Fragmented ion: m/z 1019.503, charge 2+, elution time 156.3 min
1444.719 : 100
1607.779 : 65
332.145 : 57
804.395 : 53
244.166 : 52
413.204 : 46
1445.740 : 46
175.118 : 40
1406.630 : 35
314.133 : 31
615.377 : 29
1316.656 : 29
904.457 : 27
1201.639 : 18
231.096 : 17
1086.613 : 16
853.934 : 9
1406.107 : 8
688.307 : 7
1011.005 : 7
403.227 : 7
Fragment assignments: y1 175.12; y3 403.23; y5 615.38; y9 1086.61; y10 1201.64; y11 1316.66; y13 1444.72; y14 1607.78; y14++ 804.40; y15++ 853.93; y16++ 904.46; b2 231.10; b3 332.15; b3-H2O 314.13; b4-H2O 413.20
Proposed peptide: TETVYGADDKLDDVILDR (prob. 99%)
Molecular formula: C87H140N22O34
Monoisotopic mass: 2036.9902 Da
Matched intensity: 78%

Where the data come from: Sample species: Pseudomonas putida KT2440. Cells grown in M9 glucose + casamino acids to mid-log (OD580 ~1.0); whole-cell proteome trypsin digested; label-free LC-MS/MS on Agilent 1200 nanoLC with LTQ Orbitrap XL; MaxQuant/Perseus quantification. The sample: strain: PaW85 (KT2440 isogenic); material: whole cells; genotype: truA deletion; medium: M9 glucose + casamino acids; time: mid-log phase. The proteins were cleaved with trypsin. Which instrument? LTQ Orbitrap XL.